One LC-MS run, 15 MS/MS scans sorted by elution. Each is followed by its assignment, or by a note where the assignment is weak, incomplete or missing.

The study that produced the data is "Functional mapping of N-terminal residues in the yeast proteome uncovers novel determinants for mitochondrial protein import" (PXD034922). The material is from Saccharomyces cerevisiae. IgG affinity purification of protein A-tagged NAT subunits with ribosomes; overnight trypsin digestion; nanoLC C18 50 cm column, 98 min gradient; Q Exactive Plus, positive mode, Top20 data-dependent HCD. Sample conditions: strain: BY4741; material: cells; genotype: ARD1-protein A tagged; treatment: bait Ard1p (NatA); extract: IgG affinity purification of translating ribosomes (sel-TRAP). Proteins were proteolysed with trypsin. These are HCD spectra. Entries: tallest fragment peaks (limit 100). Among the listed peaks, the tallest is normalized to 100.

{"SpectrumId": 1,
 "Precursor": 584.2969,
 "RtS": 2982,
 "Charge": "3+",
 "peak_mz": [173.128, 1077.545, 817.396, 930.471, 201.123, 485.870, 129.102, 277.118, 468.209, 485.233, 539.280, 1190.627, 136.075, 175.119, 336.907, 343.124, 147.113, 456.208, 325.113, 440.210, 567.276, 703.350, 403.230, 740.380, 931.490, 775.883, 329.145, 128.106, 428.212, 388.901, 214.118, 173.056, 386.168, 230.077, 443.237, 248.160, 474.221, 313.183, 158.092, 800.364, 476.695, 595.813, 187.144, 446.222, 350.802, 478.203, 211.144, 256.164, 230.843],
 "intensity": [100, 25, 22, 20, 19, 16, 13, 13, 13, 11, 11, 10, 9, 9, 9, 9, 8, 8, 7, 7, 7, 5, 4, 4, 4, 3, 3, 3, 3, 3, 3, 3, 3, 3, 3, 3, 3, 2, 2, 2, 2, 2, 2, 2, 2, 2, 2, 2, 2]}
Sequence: TVN(deam)GSTLFINYHVER
Estimated confidence: 0.90
Next best: none close
Chemical formula: C78H119N21O25
Calculated monoisotopic mass: 1749.8686 Da
Intensity explained: 58%
Protein: Uncharacterized RNA-binding protein YGR250C (YGR250C, P53316)
Organism: Saccharomyces cerevisiae
Residues whose order the peaks leave open: T1-V2, N3-T6, Y11-H12, V13-E14
Fragment annotation: 136.075: Imm-Y, 158.092: y1-NH3, 173.056: int. N(deam)G, 173.128: a2, 175.119: y1, 201.123: b2, 403.230: y3, 539.280: y8++, 595.813: y9++, 703.350: y5, 775.883: y13++, 800.364: y6-NH3, 817.396: y6, 930.471: y7, 1077.545: y8, 1190.627: y9

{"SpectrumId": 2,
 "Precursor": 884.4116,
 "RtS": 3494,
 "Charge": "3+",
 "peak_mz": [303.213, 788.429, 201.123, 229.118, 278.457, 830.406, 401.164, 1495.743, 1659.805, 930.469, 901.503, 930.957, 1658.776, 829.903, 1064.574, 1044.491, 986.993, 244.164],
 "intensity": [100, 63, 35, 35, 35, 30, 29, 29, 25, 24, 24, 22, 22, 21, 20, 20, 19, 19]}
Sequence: LDGDYN(deam)NTVYSSEQYIQELDKR
Estimated confidence: 0.60
Next best: LDGDYNN(deam)TVYSSEQYIQELDKR (prob. 0.15); LDGDYNNTVYSSEQYIQELDKR isolated at M+1 (prob. 0.10)
The 1 Da shift has two readings: isotope or deamidation.
Protein: Structural maintenance of chromosomes protein 3 (SMC3, P47037)
Organism: Saccharomyces cerevisiae
Fragment annotation (best match): 201.123: a2, 229.118: b2, 303.213: y2, 401.164: b4, 788.429: y6, 829.903: y13++, 830.406: y13++ iso1, 901.503: y7, 986.993: y16++, 1044.491: y17++, 1064.574: y8, 1495.743: y12, 1658.776: y13

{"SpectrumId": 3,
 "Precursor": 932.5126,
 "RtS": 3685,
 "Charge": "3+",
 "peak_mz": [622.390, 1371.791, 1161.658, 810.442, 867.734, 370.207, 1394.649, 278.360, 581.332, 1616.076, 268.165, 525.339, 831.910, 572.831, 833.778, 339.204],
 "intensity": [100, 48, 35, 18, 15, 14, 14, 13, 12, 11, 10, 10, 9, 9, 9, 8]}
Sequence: IQQLQQAPIQSGMPLPNTNIPPPALK isolated at M+1
Estimated confidence: 0.55
Next best: none close
Fragment annotation: 339.204: int. PIQ, 370.207: b3, 525.339: y5, 581.332: y11++, 622.390: y6, 810.442: b7, 1161.658: y11, 1371.791: y13

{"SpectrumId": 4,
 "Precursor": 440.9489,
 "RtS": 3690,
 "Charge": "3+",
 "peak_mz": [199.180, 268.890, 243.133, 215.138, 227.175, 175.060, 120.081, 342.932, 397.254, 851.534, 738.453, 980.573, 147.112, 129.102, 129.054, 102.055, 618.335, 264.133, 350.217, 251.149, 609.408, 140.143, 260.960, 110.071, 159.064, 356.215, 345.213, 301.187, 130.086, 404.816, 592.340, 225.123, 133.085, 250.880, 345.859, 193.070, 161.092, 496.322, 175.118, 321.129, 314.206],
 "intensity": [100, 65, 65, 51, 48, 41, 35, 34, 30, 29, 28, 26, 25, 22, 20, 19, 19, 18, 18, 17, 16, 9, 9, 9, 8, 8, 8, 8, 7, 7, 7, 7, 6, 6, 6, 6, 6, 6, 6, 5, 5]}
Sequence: ILLELELVHLK isolated at M+1
Estimated confidence: 0.99
Next best: none close
Chemical formula: C63H110N14O16
Calculated monoisotopic mass: 1318.8224 Da
Intensity explained: 45%
Protein: BEM1-interacting protein 2 (BOI2, P39969)
Organism: Saccharomyces cerevisiae
Residues whose order the peaks leave open: H9-L10
Fragment annotation: 102.055: Imm-E, 110.071: Imm-H, 129.102: y1-H2O, 130.086: y1-NH3, 147.112: y1, 199.180: a2, 227.175: b2, 350.217: int. LVH, 356.215: int. LLE, 397.254: y3, 496.322: y4, 609.408: y5, 738.453: y6, 851.534: y7, 980.573: y8

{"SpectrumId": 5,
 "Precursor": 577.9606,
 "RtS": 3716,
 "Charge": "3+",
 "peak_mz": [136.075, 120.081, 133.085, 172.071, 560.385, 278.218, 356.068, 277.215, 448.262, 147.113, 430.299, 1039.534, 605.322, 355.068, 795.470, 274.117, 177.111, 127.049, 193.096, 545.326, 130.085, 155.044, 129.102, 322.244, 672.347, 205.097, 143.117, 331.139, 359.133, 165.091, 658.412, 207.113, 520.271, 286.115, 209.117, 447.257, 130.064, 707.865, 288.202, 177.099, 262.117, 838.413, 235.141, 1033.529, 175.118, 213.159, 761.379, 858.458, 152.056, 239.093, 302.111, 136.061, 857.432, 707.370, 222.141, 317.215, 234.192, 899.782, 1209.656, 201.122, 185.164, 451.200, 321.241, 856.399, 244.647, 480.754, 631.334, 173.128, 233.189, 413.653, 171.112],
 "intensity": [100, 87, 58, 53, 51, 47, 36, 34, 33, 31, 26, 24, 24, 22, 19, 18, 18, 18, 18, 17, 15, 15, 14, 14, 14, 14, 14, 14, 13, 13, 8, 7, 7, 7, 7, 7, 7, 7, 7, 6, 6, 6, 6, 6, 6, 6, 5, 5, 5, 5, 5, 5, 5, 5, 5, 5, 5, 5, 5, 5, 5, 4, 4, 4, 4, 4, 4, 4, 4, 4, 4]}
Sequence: GNFGFGIDEHIDLGIK
Estimated confidence: 0.99
Next best: none close
Chemical formula: C79H118N20O24
Calculated monoisotopic mass: 1730.8628 Da
Intensity explained: 35%
Specificity: one end was not made by the enzyme
Residues whose order the peaks leave open: G1-N2, G4-F5, G6-I7, D8-E9, G14-I15
Fragment annotation: 120.081: Imm-F, 129.102: y1-H2O, 130.085: y1-NH3, 147.113: y1, 155.044: b2-NH3, 172.071: b2, 262.117: int. GFG, 302.111: b3-NH3, 317.215: y3, 359.133: b4-NH3, 430.299: y4, 520.271: y9++, 545.326: y5, 605.322: y11++, 658.412: y6, 707.370: y13++, 707.865: y13++ iso1, 795.470: y7, 1039.534: y9, 1209.656: y11

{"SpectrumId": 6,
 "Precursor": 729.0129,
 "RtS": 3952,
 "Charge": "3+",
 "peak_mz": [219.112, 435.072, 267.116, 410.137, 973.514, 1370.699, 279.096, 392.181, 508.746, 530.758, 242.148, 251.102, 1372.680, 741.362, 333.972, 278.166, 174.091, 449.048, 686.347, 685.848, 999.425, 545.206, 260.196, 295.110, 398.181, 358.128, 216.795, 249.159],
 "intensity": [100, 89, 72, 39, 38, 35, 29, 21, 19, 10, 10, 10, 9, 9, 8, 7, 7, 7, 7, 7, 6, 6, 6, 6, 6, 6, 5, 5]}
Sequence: YMDYIQPYHPMGWELLK isolated at M+1
Estimated confidence: 0.80
Next best: none close
Fragment annotation: 260.196: y2, 267.116: a2, 295.110: b2, 392.181: int. DYI, 398.181: int. PYH, 410.137: b3, 685.848: y11++, 686.347: y11++ iso1, 741.362: y12-NH3++, 973.514: y8, 1370.699: y11

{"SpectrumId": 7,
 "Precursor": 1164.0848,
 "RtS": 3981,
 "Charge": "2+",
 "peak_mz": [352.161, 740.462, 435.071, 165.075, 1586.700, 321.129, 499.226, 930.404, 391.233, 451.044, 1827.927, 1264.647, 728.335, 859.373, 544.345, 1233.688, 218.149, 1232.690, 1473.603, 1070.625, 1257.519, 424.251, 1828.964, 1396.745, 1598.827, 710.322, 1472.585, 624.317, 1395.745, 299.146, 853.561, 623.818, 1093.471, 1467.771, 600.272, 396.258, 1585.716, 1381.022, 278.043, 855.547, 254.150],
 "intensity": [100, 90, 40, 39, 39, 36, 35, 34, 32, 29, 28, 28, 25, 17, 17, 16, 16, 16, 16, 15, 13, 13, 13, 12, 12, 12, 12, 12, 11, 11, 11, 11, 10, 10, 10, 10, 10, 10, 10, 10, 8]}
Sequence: DVHFTQMAYYSEIPVGGLVAK isolated at M+2
Estimated confidence: 0.99
Next best: none close
Chemical formula: C107H161N25O31S
Calculated monoisotopic mass: 2324.1511 Da
Intensity explained: 52%
Protein: N-alpha-acetyltransferase NAT5 (NAT5, Q08689)
Organism: Saccharomyces cerevisiae
Residues whose order the peaks leave open: D1-H3, Y10-E12, P14-V15, G16-V19, A20-K21
Fragment annotation: 218.149: y2, 254.150: int. PVG, 352.161: b3, 424.251: int. PVGGL, 499.226: b4, 544.345: y6, 600.272: b5, 710.322: b6-H2O, 728.335: b6, 740.462: y8, 853.561: y9, 859.373: b7, 930.404: b8, 1093.471: b9, 1232.690: y12, 1233.688: y12 iso1, 1395.745: y13, 1396.745: y13 iso1, 1585.716: b13

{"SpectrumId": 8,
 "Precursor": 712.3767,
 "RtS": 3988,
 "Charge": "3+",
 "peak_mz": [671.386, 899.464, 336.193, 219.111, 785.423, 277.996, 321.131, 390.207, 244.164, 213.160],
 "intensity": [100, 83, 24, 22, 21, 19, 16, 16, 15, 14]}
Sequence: FAVANLSTMSLVNNPALQSR isolated at M+2
Estimated confidence: 0.90
Next best: none close
Chemical formula: C92H153N27O29S
Calculated monoisotopic mass: 2132.1048 Da
Intensity explained: 85%
Protein: Target of rapamycin complex 1 subunit KOG1 (KOG1, P38873)
Organism: Saccharomyces cerevisiae
Residues whose order the peaks leave open: F1-A2, V3-V12, P15-L17, Q18-R20
Fragment annotation: 213.160: int. LV, 219.111: b2, 336.193: y6++, 390.207: y3, 671.386: y6, 785.423: y7, 899.464: y8

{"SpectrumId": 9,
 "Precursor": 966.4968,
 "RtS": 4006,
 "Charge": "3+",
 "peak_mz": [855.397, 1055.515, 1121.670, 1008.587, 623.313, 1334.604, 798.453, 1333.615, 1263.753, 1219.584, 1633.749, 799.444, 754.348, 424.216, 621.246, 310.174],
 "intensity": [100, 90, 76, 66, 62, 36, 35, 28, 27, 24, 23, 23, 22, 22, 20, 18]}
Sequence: KINIQSNPIIAANWDYSLTMAQNYK isolated at M+1
Estimated confidence: 0.90
Next best: none close
Chemical formula: C130H202N34O39S
Calculated monoisotopic mass: 2895.4589 Da
Intensity explained: 85%
Protein: Nucleolar protein 16 (NOP16, P40007)
Organism: Saccharomyces cerevisiae
Residues whose order the peaks leave open: K1-N7, P8-I9, N13-W14, D15-Y16, S17-L18, A21-Q22, Y24-K25
Fragment annotation: 310.174: y2, 424.216: y3, 623.313: y5, 754.348: y6, 798.453: b7, 855.397: y7, 1008.587: b9, 1055.515: y9, 1121.670: b10, 1263.753: b12, 1333.615: y11, 1633.749: y13

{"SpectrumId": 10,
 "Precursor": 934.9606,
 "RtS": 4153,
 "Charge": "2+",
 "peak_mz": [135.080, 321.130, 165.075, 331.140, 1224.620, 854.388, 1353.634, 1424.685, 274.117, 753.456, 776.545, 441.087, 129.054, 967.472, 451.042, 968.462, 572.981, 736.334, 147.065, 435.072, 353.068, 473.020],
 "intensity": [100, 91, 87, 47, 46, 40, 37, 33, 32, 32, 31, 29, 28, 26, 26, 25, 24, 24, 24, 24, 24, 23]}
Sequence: SWGLAEGSLLTNFESEK isolated at M+1
Estimated confidence: 0.90
Next best: none close
Chemical formula: C83H126N20O29
Calculated monoisotopic mass: 1866.9000 Da
Intensity explained: 31%
Protein: Pre-mRNA-splicing factor PRP46 (PRP46, Q12417)
Organism: Saccharomyces cerevisiae
Residues whose order the peaks leave open: S1-W2, G7-L9, T11-K17
Fragment annotation: 274.117: b2, 331.140: b3, 854.388: y7, 967.472: y8, 1224.620: y11, 1353.634: y12, 1424.685: y13

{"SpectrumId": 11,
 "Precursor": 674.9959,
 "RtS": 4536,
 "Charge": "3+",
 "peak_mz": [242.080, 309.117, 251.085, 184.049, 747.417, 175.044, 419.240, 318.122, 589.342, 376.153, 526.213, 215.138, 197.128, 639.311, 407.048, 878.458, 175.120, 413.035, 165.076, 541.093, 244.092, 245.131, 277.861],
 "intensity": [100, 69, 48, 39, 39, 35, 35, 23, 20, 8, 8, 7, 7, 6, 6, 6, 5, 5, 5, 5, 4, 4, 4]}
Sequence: ELEGDLMLQDMGTGIPFR isolated at M+1
Estimated confidence: 0.90
Next best: none close
Chemical formula: C87H140N22O29S2
Calculated monoisotopic mass: 2020.9598 Da
Intensity explained: 25%
Protein: 18S rRNA (guanine(1575)-N(7))-methyltransferase (BUD23, P25627)
Organism: Saccharomyces cerevisiae
Residues whose order the peaks leave open: E1-D10, G12-T13, G14-I15, P16-F17
Fragment annotation: 175.120: y1, 215.138: a2, 419.240: y3, 526.213: b5-H2O, 589.342: y5, 747.417: y7, 878.458: y8

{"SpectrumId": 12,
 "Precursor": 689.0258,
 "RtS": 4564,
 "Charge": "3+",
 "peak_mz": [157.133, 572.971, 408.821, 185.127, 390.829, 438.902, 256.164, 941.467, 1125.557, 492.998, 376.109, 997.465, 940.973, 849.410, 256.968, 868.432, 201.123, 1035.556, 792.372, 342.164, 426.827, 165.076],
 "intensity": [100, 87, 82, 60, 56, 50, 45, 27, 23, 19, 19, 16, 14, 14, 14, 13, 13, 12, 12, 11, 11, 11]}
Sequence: AIALLDDLDKELNTYAMR
Estimated confidence: 0.90
Next best: none close
Chemical formula: C90H149N23O30S
Calculated monoisotopic mass: 2064.0561 Da
Intensity explained: 44%
Protein: Nucleolar protein 58 (NOP58, Q12499)
Organism: Saccharomyces cerevisiae
Specificity: one end was not made by the enzyme
Residues whose order the peaks leave open: A1-I2, D6-D9, L12-R18
Fragment annotation: 157.133: a2, 185.127: b2, 256.164: b3, 792.372: y13++, 868.432: y7, 940.973: y16++, 941.467: y16++ iso1, 997.465: y8, 1125.557: y9

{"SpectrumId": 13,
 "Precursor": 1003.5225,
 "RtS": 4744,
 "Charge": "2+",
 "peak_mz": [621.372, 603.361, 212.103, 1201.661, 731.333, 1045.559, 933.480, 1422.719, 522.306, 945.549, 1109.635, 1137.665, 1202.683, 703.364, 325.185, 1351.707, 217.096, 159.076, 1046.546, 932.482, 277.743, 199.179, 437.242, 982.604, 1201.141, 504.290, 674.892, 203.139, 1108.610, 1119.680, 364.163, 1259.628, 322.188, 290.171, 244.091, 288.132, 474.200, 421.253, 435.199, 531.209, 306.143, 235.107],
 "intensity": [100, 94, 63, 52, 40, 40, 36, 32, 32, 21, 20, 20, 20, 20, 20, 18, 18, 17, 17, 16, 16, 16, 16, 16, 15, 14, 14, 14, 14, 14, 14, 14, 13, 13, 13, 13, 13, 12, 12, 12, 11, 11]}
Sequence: LAHVTVPNLYQDAFFSAL
Estimated confidence: 0.99
Next best: none close
Chemical formula: C95H140N22O26
Calculated monoisotopic mass: 2005.0309 Da
Intensity explained: 62%
Protein: N-alpha-acetyltransferase NAT5 (NAT5, Q08689)
Organism: Saccharomyces cerevisiae
Specificity: one end was not made by the enzyme
Residues whose order the peaks leave open: L1-H3, P7-L9, Q11-D12, A17-L18
Fragment annotation: 159.076: int. SA, 203.139: y2, 212.103: int. PN, 217.096: int. FS-H2O, 235.107: int. FS, 244.091: int. QD, 288.132: int. FSA-H2O, 290.171: y3, 306.143: int. FSA, 322.188: b3, 325.185: int. PNL, 421.253: b4, 437.242: y4, 504.290: b5-H2O, 522.306: b5, 603.361: b6-H2O, 621.372: b6, 703.364: b13-NH3++, 731.333: int. PNLYQD, 945.549: b9, 1108.610: b10, 1351.707: b12, 1422.719: b13

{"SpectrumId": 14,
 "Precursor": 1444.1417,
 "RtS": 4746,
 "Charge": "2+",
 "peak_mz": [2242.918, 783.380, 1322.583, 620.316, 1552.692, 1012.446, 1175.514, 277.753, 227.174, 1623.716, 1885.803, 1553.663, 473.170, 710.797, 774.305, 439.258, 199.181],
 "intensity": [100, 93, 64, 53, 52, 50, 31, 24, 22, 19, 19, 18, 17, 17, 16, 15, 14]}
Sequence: LIETSTPMEDFATEFYNN(deam)YSMQVR
Estimated confidence: 0.80
Next best: LIETSTPMEDFATEFYN(deam)NYSMQVR (prob. 0.05)
The site of the modification is ambiguous.
Protein: N-terminal acetyltransferase A complex subunit NAT1 (NAT1, P12945)
Organism: Saccharomyces cerevisiae
Fragment annotation (best match): 199.181: a2, 227.174: b2, 439.258: b4-H2O, 473.170: int. PMED, 620.316: y5, 783.380: y6, 1012.446: y8, 1175.514: y9, 1322.583: y10, 1552.692: y12, 1623.716: y13, 1885.803: y15, 2242.918: y18

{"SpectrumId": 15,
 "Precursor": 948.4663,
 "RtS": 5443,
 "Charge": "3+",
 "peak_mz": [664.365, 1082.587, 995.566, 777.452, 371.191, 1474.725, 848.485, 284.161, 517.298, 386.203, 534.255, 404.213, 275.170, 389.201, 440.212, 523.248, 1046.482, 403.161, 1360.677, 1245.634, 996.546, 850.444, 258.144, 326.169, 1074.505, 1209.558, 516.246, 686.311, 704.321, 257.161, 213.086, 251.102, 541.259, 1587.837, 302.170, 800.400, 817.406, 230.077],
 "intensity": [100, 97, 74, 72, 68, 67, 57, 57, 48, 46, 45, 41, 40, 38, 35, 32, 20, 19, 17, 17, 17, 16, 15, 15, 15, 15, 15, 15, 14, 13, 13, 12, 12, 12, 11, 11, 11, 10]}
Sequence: STLSYPDLNTYLNDYSFALFLEQK isolated at M+1
Estimated confidence: 0.99
Next best: none close
Chemical formula: C132H192N28O42
Calculated monoisotopic mass: 2841.3749 Da
Intensity explained: 85%
Protein: Putative ATP-dependent RNA helicase ECM32 (ECM32, P32644)
Organism: Saccharomyces cerevisiae
Residues whose order the peaks leave open: S1-L3, Y5-L12, Q23-K24
Fragment annotation: 213.086: int. PD, 230.077: int. ND, 251.102: int. SY, 257.161: y2-H2O, 258.144: y2-NH3, 275.170: y2, 284.161: b3-H2O, 302.170: b3, 326.169: int. PDL, 371.191: b4-H2O, 386.203: y3-H2O, 389.201: b4, 404.213: y3, 440.212: int. PDLN, 517.298: y4, 534.255: b5-H2O, 541.259: int. PDLNT, 664.365: y5, 704.321: int. PDLNTY, 777.452: y6, 848.485: y7, 995.566: y8, 1074.505: b10-H2O, 1082.587: y9, 1245.634: y10, 1360.677: y11, 1474.725: y12